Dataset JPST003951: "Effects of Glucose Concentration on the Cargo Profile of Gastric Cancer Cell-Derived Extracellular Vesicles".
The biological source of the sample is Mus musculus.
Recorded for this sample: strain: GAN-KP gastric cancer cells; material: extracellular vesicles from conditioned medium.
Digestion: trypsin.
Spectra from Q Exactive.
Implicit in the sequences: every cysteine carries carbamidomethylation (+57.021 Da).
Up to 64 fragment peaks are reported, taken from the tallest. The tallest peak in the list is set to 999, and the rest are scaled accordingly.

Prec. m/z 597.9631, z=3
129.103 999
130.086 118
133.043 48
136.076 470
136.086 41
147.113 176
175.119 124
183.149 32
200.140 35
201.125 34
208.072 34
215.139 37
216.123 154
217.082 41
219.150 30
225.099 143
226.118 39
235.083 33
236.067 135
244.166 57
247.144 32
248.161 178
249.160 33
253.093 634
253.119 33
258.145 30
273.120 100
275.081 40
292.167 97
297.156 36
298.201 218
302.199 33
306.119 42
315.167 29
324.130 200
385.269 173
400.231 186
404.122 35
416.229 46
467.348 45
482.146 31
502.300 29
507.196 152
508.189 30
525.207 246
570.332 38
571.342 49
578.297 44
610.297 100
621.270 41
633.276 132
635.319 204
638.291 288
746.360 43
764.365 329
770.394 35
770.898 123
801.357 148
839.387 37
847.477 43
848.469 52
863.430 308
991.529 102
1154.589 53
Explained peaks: 147.11 is y1+ +K, 248.16 is y2+ +T, 578.30 is y5+ +GCI, 635.32 is y6+ +G, 764.37 is y7+ +E, 863.43 is y8+ +V, 991.53 is y9+ +K, 1154.59 is y10+ +Y, 770.39 is y14++, 253.09 is b2+ +DH, 324.13 is b3+ +A, 525.21 is b5+ +SN, 638.29 is b6+ +I, 801.36 is b7+ +Y, 129.10 is y1-H2O+, 130.09 is y1-NH3+, 235.08 is b2-H2O+, 306.12 is b3-H2O+, 507.20 is b5-H2O+, 225.10 is a2+, 610.30 is a6+, 215.14 is internal IT, 273.12 is internal ASN, 275.08 is internal GGC, 292.17 is internal YK, 297.16 is internal SNI-H2O, 315.17 is internal SNI, 404.12 is internal EGGC, 133.04 is C(cam) immonium, 136.08 is Y immonium
Assignment: DHASNIYKVEGGCITK [0.99]
Molecular formula: C76H122N22O26S
Monoisotopic mass: 1790.8621 Da
Precursor error: +3.0 ppm
Cleavages seen: 11 of 15
Neutral mass: 1790.867 Da
Stretches of unproven order: D1-H2, S4-N5, G12-I14